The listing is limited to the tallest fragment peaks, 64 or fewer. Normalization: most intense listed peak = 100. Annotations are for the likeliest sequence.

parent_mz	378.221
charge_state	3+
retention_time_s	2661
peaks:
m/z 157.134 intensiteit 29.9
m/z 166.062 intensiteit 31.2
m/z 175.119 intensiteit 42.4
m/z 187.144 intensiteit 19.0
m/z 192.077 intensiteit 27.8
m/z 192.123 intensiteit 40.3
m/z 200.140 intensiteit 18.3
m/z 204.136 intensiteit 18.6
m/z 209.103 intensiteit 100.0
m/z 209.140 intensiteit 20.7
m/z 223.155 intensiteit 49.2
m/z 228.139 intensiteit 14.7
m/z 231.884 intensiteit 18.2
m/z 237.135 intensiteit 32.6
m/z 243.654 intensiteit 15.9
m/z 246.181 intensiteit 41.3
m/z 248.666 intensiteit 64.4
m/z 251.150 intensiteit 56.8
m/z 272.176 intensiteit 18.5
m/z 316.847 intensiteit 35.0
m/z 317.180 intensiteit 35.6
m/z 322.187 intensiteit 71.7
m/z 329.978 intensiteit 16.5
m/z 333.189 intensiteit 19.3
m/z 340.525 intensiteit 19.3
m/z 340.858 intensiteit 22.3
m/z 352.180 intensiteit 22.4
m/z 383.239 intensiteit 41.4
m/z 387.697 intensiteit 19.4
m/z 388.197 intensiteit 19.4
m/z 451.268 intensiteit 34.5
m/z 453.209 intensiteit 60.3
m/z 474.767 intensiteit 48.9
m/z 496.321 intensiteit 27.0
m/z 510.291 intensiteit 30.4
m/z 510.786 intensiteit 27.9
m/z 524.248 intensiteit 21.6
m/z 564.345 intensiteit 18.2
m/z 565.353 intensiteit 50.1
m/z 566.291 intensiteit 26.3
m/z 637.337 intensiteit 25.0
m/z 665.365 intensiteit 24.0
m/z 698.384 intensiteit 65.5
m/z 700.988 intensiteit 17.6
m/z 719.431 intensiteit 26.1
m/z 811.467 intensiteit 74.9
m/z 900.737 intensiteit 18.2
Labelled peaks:
m/z 246.18: y2 +VK
m/z 383.24: y3 +H
m/z 192.12: y3^2
m/z 496.32: y4 +L
m/z 248.67: y4^2
m/z 698.38: y6 +SD
m/z 811.47: y7 +I
m/z 474.77: y8^2 +H
m/z 316.85: y8^3
m/z 510.29: y9^2 +A
m/z 340.53: y9^3
m/z 322.19: b3 +IAH
m/z 637.34: b6 +ISD
m/z 157.13: a2
m/z 453.21: int(HISD)
m/z 317.18: y8^3+i
m/z 340.86: y9^3+i
Likeliest peptide: IAHISDLHVK, firm, 99%
Modified residues: none
Elemental formula: C51H85N15O14
Share of listed intensity explained: 46%
Bond coverage: 7 of 9
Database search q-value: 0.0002
Protein match: Calcineurin-like phosphoesterase domain-containing protein (aq_684, O66909)
Position in protein: 3-12
Neutral mass: 1131.641 Da

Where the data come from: The sample was obtained from Aquifex aeolicus. Recorded for this sample: strain: VF5; material: cells; medium: SME mineral medium with H2/CO2 and thiosulfate; time: late exponential phase; extract: soluble fraction. The enzyme used for digestion was trypsin. Acquisition details: instrument Q Exactive, fragmentation HCD.